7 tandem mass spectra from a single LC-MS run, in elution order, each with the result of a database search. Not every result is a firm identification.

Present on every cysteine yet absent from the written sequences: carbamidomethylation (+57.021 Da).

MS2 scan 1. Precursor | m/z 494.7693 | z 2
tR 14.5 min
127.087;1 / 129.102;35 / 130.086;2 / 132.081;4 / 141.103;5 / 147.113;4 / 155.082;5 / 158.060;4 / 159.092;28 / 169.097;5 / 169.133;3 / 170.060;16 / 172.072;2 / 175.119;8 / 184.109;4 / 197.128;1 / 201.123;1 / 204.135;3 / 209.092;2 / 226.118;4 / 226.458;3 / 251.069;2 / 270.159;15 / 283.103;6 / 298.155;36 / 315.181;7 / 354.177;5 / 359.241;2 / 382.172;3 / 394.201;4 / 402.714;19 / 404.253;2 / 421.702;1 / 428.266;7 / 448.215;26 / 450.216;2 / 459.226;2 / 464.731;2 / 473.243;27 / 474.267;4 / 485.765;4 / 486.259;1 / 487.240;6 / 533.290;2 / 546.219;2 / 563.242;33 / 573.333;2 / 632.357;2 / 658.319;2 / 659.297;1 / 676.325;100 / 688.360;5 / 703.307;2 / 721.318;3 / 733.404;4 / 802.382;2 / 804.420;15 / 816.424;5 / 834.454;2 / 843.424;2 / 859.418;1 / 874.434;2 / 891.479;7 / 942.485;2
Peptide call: PGTTVESLGK
Reliability: fairly confident
Competing matches: none in contention
PTMs: none
Bond coverage: 8 of 9
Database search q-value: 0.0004
Assignments:
127.087;1 a2 / 129.102;35 y1-H2O / 130.086;2 y1-NH3 / 132.081;4 none / 141.103;5 none / 147.113;4 y1 / 155.082;5 b2 / 158.060;4 none / 159.092;28 none / 169.097;5 none / 169.133;3 none / 170.060;16 none / 172.072;2 none / 175.119;8 none / 184.109;4 none / 197.128;1 none / 201.123;1 none / 204.135;3 y2 / 209.092;2 none / 226.118;4 none / 226.458;3 none / 251.069;2 none / 270.159;15 none / 283.103;6 none / 298.155;36 none / 315.181;7 none / 354.177;5 none / 359.241;2 none / 382.172;3 none / 394.201;4 none / 402.714;19 none / 404.253;2 y4 / 421.702;1 none / 428.266;7 none / 448.215;26 none / 450.216;2 none / 459.226;2 none / 464.731;2 none / 473.243;27 none / 474.267;4 none / 485.765;4 prec-H2O++ / 486.259;1 prec-NH3++ / 487.240;6 none / 533.290;2 y5 / 546.219;2 none / 563.242;33 none / 573.333;2 none / 632.357;2 y6 / 658.319;2 none / 659.297;1 none / 676.325;100 none / 688.360;5 none / 703.307;2 none / 721.318;3 none / 733.404;4 y7 / 802.382;2 none / 804.420;15 none / 816.424;5 none / 834.454;2 y8 / 843.424;2 none / 859.418;1 none / 874.434;2 none / 891.479;7 y9 / 942.485;2 none

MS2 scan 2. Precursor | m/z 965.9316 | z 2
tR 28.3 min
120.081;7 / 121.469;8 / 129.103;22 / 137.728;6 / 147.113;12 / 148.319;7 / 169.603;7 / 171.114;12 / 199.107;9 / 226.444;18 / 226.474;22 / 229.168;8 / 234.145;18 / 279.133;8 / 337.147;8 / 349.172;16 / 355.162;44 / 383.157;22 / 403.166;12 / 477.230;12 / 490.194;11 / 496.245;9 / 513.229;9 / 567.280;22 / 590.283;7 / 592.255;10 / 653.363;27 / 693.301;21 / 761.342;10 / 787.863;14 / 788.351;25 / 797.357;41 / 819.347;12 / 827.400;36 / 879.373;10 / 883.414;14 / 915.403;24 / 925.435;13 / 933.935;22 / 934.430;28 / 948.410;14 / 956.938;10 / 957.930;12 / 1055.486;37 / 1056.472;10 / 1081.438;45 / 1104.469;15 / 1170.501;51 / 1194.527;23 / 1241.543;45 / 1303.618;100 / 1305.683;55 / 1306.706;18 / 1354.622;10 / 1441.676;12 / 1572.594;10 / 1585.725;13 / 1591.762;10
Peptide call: TPM(ox)GSSLAN(deam)GGNPYGESFK
Reliability: fairly confident
Competing matches: none in contention
PTMs: oxidation on M3 and deamidation on N9
Bond coverage: 12 of 18
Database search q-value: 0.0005
Assignments:
120.081;7 imm. F / 121.469;8 none / 129.103;22 y1-H2O / 137.728;6 none / 147.113;12 y1 / 148.319;7 none / 169.603;7 none / 171.114;12 a2 / 199.107;9 b2 / 226.444;18 none / 226.474;22 none / 229.168;8 none / 234.145;18 none / 279.133;8 none / 337.147;8 none / 349.172;16 none / 355.162;44 none / 383.157;22 none / 403.166;12 b4 / 477.230;12 none / 490.194;11 b5 / 496.245;9 none / 513.229;9 b6-CH4SO / 567.280;22 y5 / 590.283;7 none / 592.255;10 none / 653.363;27 none / 693.301;21 none / 761.342;10 b8 / 787.863;14 none / 788.351;25 none / 797.357;41 none / 819.347;12 none / 827.400;36 y7 / 879.373;10 none / 883.414;14 none / 915.403;24 y18++ / 925.435;13 none / 933.935;22 prec-CH4SO++ / 934.430;28 prec-CH4SO++ M+1 / 948.410;14 none / 956.938;10 prec-H2O++ / 957.930;12 none / 1055.486;37 y10 / 1056.472;10 none / 1081.438;45 none / 1104.469;15 b12 / 1170.501;51 y11 / 1194.527;23 none / 1241.543;45 y12 / 1303.618;100 none / 1305.683;55 none / 1306.706;18 none / 1354.622;10 y13 / 1441.676;12 y14 / 1572.594;10 none / 1585.725;13 y16 / 1591.762;10 none

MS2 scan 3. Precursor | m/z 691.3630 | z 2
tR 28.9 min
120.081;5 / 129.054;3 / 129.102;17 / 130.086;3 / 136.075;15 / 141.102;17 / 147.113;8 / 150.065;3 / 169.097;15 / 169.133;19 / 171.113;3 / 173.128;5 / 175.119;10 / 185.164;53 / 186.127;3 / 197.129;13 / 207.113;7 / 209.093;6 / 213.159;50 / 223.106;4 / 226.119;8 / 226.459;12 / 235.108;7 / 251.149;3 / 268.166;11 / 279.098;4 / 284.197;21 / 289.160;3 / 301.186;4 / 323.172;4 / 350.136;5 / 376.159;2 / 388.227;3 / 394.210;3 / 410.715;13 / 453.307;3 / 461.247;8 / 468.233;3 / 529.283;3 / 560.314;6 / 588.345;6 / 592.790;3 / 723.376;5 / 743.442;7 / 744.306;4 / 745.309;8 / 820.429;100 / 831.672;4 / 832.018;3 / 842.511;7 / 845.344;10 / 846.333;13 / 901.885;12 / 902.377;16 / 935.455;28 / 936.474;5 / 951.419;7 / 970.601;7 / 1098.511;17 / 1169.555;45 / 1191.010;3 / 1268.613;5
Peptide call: IVAYDPYVSQAR
Reliability: confident
Competing matches: none in contention
PTMs: none
Bond coverage: 9 of 11
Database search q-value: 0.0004
Assignments:
120.081;5 none / 129.054;3 none / 129.102;17 none / 130.086;3 none / 136.075;15 imm. Y / 141.102;17 none / 147.113;8 none / 150.065;3 none / 169.097;15 none / 169.133;19 none / 171.113;3 internal-VA / 173.128;5 none / 175.119;10 y1 / 185.164;53 a2 / 186.127;3 none / 197.129;13 none / 207.113;7 internal-AY-CO / 209.093;6 none / 213.159;50 b2 / 223.106;4 none / 226.119;8 none / 226.459;12 none / 235.108;7 internal-AY / 251.149;3 none / 268.166;11 none / 279.098;4 internal-YD / 284.197;21 b3 / 289.160;3 none / 301.186;4 none / 323.172;4 none / 350.136;5 internal-AYD / 376.159;2 none / 388.227;3 none / 394.210;3 none / 410.715;13 y7++ / 453.307;3 none / 461.247;8 y4 / 468.233;3 y8++ / 529.283;3 none / 560.314;6 y5 / 588.345;6 none / 592.790;3 none / 723.376;5 y6 / 743.442;7 none / 744.306;4 none / 745.309;8 none / 820.429;100 y7 / 831.672;4 none / 832.018;3 none / 842.511;7 none / 845.344;10 none / 846.333;13 none / 901.885;12 none / 902.377;16 none / 935.455;28 y8 / 936.474;5 none / 951.419;7 none / 970.601;7 none / 1098.511;17 y9 / 1169.555;45 y10 / 1191.010;3 none / 1268.613;5 y11

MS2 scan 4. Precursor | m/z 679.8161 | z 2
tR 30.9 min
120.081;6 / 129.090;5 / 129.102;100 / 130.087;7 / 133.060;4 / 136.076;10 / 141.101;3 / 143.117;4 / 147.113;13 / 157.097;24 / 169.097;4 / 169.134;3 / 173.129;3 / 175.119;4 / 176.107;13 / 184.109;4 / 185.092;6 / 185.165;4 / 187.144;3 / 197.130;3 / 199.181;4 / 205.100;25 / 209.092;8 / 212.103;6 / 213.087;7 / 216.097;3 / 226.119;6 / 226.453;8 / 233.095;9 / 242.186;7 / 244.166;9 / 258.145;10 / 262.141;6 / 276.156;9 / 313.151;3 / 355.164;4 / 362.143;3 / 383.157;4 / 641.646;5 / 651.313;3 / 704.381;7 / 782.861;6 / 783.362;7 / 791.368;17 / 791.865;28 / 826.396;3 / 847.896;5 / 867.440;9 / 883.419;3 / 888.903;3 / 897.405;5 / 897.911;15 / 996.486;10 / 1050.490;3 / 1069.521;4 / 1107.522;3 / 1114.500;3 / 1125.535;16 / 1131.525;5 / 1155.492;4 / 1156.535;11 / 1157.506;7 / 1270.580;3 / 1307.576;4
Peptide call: TMEEYTEIVDK at M+1
Reliability: confident
Competing matches: none in contention
PTMs: none
Bond coverage: 6 of 10
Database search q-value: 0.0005
Assignments:
120.081;6 none / 129.090;5 none / 129.102;100 y1-H2O / 130.087;7 y1-NH3 / 133.060;4 none / 136.076;10 imm. Y / 141.101;3 none / 143.117;4 none / 147.113;13 y1 / 157.097;24 none / 169.097;4 none / 169.134;3 none / 173.129;3 none / 175.119;4 none / 176.107;13 none / 184.109;4 none / 185.092;6 none / 185.165;4 none / 187.144;3 none / 197.130;3 none / 199.181;4 none / 205.100;25 a2 / 209.092;8 none / 212.103;6 none / 213.087;7 none / 216.097;3 none / 226.119;6 none / 226.453;8 none / 233.095;9 b2 / 242.186;7 none / 244.166;9 none / 258.145;10 none / 262.141;6 y2 / 276.156;9 none / 313.151;3 none / 355.164;4 none / 362.143;3 b3 / 383.157;4 none / 641.646;5 none / 651.313;3 none / 704.381;7 y6 / 782.861;6 none / 783.362;7 none / 791.368;17 none / 791.865;28 none / 826.396;3 none / 847.896;5 none / 867.440;9 y7 / 883.419;3 none / 888.903;3 none / 897.405;5 none / 897.911;15 none / 996.486;10 y8 / 1050.490;3 none / 1069.521;4 none / 1107.522;3 y9-H2O / 1114.500;3 none / 1125.535;16 y9 / 1131.525;5 none / 1155.492;4 none / 1156.535;11 none / 1157.506;7 none / 1270.580;3 none / 1307.576;4 none

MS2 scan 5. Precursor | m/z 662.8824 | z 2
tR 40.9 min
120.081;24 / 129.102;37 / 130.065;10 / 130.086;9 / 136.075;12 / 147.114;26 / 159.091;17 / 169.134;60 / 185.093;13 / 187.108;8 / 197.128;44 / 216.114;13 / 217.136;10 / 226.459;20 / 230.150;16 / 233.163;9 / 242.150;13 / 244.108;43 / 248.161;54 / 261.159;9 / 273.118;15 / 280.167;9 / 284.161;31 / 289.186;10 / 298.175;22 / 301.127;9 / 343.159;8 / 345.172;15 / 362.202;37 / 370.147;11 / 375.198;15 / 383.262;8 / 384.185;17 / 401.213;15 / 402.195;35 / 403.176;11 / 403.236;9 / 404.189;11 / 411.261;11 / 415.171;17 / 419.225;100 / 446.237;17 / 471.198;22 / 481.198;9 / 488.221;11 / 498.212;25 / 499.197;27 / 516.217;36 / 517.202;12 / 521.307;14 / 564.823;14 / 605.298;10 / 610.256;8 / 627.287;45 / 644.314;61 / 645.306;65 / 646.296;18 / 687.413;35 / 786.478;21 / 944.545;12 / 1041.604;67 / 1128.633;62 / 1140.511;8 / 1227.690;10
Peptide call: PVSPSAVTALVAGR
Reliability: fairly confident
Competing matches: none in contention
PTMs: none
Bond coverage: 6 of 13
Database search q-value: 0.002
Assignments:
120.081;24 none / 129.102;37 none / 130.065;10 none / 130.086;9 none / 136.075;12 none / 147.114;26 none / 159.091;17 none / 169.134;60 a2 / 185.093;13 none / 187.108;8 none / 197.128;44 b2 / 216.114;13 none / 217.136;10 none / 226.459;20 none / 230.150;16 none / 233.163;9 none / 242.150;13 none / 244.108;43 none / 248.161;54 none / 261.159;9 none / 273.118;15 none / 280.167;9 none / 284.161;31 b3 / 289.186;10 none / 298.175;22 none / 301.127;9 none / 343.159;8 internal-SPSA / 345.172;15 none / 362.202;37 none / 370.147;11 none / 375.198;15 none / 383.262;8 none / 384.185;17 none / 401.213;15 none / 402.195;35 none / 403.176;11 none / 403.236;9 none / 404.189;11 none / 411.261;11 none / 415.171;17 none / 419.225;100 none / 446.237;17 none / 471.198;22 none / 481.198;9 none / 488.221;11 none / 498.212;25 none / 499.197;27 none / 516.217;36 none / 517.202;12 none / 521.307;14 y11++ / 564.823;14 y12++ / 605.298;10 none / 610.256;8 none / 627.287;45 none / 644.314;61 none / 645.306;65 none / 646.296;18 none / 687.413;35 y7 / 786.478;21 y8 / 944.545;12 y10 / 1041.604;67 y11 / 1128.633;62 y12 / 1140.511;8 none / 1227.690;10 y13

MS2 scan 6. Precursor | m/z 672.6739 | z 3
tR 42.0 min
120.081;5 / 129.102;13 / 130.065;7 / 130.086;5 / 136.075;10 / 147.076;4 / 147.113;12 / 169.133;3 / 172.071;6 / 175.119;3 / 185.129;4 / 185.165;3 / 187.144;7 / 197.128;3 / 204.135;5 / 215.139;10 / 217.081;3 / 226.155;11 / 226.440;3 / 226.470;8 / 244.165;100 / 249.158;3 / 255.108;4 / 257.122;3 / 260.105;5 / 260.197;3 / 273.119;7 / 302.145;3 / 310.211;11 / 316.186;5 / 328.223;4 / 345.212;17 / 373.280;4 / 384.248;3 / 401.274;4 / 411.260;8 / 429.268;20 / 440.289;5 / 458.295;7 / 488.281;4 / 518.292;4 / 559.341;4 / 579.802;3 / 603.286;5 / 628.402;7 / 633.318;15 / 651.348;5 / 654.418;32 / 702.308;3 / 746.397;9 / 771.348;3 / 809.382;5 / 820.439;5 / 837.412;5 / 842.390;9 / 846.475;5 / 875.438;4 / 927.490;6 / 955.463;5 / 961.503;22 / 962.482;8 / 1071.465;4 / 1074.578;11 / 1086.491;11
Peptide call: ALAEQEEAIVSELN(deam)SVQGK
Reliability: fairly confident
Competing matches: none in contention
PTMs: deamidation on N14
Bond coverage: 11 of 18
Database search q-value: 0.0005
Assignments:
120.081;5 none / 129.102;13 y1-H2O / 130.065;7 none / 130.086;5 y1-NH3 / 136.075;10 none / 147.076;4 none / 147.113;12 y1 / 169.133;3 none / 172.071;6 none / 175.119;3 none / 185.129;4 b2 / 185.165;3 none / 187.144;7 none / 197.128;3 none / 204.135;5 y2 / 215.139;10 none / 217.081;3 none / 226.155;11 none / 226.440;3 none / 226.470;8 none / 244.165;100 none / 249.158;3 none / 255.108;4 none / 257.122;3 none / 260.105;5 none / 260.197;3 none / 273.119;7 none / 302.145;3 none / 310.211;11 none / 316.186;5 none / 328.223;4 none / 345.212;17 none / 373.280;4 none / 384.248;3 none / 401.274;4 none / 411.260;8 none / 429.268;20 none / 440.289;5 none / 458.295;7 none / 488.281;4 none / 518.292;4 y5 / 559.341;4 none / 579.802;3 none / 603.286;5 none / 628.402;7 none / 633.318;15 y6 / 651.348;5 none / 654.418;32 none / 702.308;3 none / 746.397;9 y7 / 771.348;3 b7 / 809.382;5 none / 820.439;5 none / 837.412;5 none / 842.390;9 b8 / 846.475;5 none / 875.438;4 y8 / 927.490;6 none / 955.463;5 b9 / 961.503;22 none / 962.482;8 y9 / 1071.465;4 none / 1074.578;11 none / 1086.491;11 none

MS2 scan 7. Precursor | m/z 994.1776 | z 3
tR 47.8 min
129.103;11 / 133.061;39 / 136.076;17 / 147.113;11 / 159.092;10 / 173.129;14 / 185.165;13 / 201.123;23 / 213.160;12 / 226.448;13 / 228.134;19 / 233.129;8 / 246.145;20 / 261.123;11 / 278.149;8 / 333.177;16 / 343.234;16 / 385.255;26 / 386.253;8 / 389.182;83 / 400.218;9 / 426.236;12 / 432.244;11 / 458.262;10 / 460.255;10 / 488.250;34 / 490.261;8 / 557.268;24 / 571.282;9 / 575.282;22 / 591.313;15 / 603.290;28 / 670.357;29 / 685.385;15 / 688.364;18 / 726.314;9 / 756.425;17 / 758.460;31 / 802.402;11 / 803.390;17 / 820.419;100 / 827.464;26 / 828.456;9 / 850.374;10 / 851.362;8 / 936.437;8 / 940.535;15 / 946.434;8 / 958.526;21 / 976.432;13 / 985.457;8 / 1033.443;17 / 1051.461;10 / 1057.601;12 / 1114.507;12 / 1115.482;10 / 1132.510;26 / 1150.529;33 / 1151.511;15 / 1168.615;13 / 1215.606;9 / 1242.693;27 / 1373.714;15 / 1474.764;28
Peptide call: VSNLQAGHGLNAATGEYEDLLAAGVADPVK
Reliability: tentative
Competing matches: none in contention
Assignments:
129.103;11 y1-H2O / 133.061;39 none / 136.076;17 imm. Y / 147.113;11 y1 / 159.092;10 none / 173.129;14 none / 185.165;13 none / 201.123;23 none / 213.160;12 none / 226.448;13 none / 228.134;19 none / 233.129;8 none / 246.145;20 none / 261.123;11 none / 278.149;8 none / 333.177;16 none / 343.234;16 y3 / 385.255;26 none / 386.253;8 none / 389.182;83 none / 400.218;9 none / 426.236;12 none / 432.244;11 none / 458.262;10 y4 / 460.255;10 none / 488.250;34 none / 490.261;8 none / 557.268;24 none / 571.282;9 none / 575.282;22 none / 591.313;15 none / 603.290;28 none / 670.357;29 b7 / 685.385;15 y7 / 688.364;18 none / 726.314;9 none / 756.425;17 y8 / 758.460;31 none / 802.402;11 none / 803.390;17 none / 820.419;100 none / 827.464;26 y9 / 828.456;9 none / 850.374;10 none / 851.362;8 none / 936.437;8 none / 940.535;15 y10 / 946.434;8 none / 958.526;21 none / 976.432;13 none / 985.457;8 none / 1033.443;17 none / 1051.461;10 none / 1057.601;12 none / 1114.507;12 none / 1115.482;10 none / 1132.510;26 none / 1150.529;33 none / 1151.511;15 none / 1168.615;13 none / 1215.606;9 none / 1242.693;27 none / 1373.714;15 none / 1474.764;28 none

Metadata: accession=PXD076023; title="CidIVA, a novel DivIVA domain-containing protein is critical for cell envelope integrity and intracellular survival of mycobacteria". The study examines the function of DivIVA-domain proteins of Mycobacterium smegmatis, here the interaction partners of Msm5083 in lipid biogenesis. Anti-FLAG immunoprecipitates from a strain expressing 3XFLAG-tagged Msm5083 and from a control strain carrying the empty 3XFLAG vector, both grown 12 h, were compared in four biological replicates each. Sample details: organism: Mycobacterium smegmatis; material: cell lysate immunoprecipitate; treatment: anti-FLAG pull-down; time: 12 h growth. Digestion was done with trypsin. How were the spectra acquired? On orbitrap, using HCD.